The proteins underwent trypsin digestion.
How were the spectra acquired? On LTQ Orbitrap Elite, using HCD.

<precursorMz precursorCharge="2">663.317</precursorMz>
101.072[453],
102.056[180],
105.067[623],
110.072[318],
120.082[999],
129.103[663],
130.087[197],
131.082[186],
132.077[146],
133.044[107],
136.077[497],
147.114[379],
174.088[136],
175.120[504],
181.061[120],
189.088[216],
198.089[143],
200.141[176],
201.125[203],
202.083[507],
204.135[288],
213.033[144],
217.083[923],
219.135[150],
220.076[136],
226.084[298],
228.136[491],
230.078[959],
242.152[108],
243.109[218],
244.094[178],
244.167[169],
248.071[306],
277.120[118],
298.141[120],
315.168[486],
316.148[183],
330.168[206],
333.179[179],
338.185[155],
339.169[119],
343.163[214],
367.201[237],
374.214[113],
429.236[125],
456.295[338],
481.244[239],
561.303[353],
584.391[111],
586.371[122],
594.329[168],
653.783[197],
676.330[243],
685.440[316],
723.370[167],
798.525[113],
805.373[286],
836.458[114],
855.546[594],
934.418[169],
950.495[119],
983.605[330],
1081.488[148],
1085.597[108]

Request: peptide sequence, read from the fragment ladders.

The precursor has m/z 663.317 and charge 2+, which gives a neutral mass of 1324.619 Da.

Start at 19.018 (water plus a proton) and follow the y series from the C-terminus:
y1 147.114: +128.096 = K
y2 204.135: +57.021 = G
y3 367.201: +163.066 = Y
y4 481.244: +114.043 = N
y5 594.329: +113.085 = L/I
y6 723.370: +129.041 = E
y7 836.458: +113.088 = L/I
y8 950.495: +114.037 = N
From the final y ion to the full peptide (MH+): 375.13 = a gap that this step does not resolve

Reading, N- to C-terminus: <375.13>NLELNYGK (unresolved stretches are given as masses). Leu and Ile weigh the same, so both are written L.

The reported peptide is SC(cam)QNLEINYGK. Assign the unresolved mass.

Gap 375.13 -> SC(cam)Q (375.121)
Its calculated mass is 1324.608 Da, and the precursor gives 1324.619.

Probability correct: 0.99
Ions assigned: {"Q immonium": 101.072, "E immonium": 102.056, "y1-H2O": 129.103, "y1-NH3": 130.087, "C(cam) immonium": 133.044, "Y immonium": 136.077, "y1": 147.114, "y2": 204.135, "a2": 220.076, "b2": 248.071, "y3": 367.201, "y4": 481.244, "y5": 594.329, "y6": 723.370, "y7": 836.458, "y8": 950.495}